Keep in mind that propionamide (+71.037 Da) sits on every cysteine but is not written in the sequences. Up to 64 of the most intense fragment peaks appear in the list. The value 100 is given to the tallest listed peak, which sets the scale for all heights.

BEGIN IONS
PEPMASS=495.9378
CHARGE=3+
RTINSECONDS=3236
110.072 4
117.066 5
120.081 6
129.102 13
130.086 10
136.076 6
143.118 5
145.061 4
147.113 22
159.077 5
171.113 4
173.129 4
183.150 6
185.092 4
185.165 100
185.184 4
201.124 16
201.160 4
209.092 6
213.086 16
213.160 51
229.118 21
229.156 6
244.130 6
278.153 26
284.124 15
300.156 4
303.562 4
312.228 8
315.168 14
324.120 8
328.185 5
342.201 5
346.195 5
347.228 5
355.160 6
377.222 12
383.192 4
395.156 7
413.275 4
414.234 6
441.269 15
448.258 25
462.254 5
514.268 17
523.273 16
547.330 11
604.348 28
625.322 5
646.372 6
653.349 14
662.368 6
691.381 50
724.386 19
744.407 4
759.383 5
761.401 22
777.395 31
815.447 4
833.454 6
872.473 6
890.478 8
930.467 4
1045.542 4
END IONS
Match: VLVEPDAASGVAVMK (high, 99%)
Modifications: none | Formula: C65H112N16O21S | Precursor error: +0.5 ppm | Share of listed intensity explained: 76% | Backbone bonds with an ion: 12 of 14 | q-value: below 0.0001 | Order not fixed by the main ion series: V1-L2, P5-D6
Assigned peaks:
m/z 117.066: internal-SG-CO
m/z 129.102: y1-H2O
m/z 130.086: y1-NH3
m/z 143.118: internal-VA-CO
m/z 145.061: internal-SG
m/z 147.113: y1
m/z 159.077: internal-AS
m/z 171.113: internal-VA
m/z 185.092: internal-PD-CO
m/z 185.165: a2
m/z 201.124: internal-VE-CO
m/z 213.086: internal-PD
m/z 213.160: b2
m/z 229.118: internal-VE
m/z 244.130: internal-SGV
m/z 278.153: y2
m/z 284.124: internal-PDA
m/z 312.228: b3
m/z 315.168: internal-ASGV
m/z 342.201: internal-LVE
m/z 346.195: y7^2+
m/z 355.160: internal-PDAA
m/z 377.222: y3
m/z 413.275: a4
m/z 441.269: b4
m/z 448.258: y4
m/z 514.268: y11-H2O^2+
m/z 523.273: y11^2+
m/z 547.330: y5
m/z 604.348: y6
m/z 653.349: b6
m/z 691.381: y7
m/z 724.386: b7
m/z 744.407: y8-H2O
m/z 815.447: y9-H2O
m/z 833.454: y9
m/z 930.467: y10-H2O
m/z 1045.542: y11

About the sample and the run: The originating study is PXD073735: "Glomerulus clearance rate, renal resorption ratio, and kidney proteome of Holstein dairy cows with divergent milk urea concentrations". The sample material stems from Bos taurus. The sample: strain: German Holstein; material: kidney cortex and medulla; medium: total mixed ration, 15% crude protein. Peptides were generated by digestion with trypsin. Spectra from Q Exactive HF.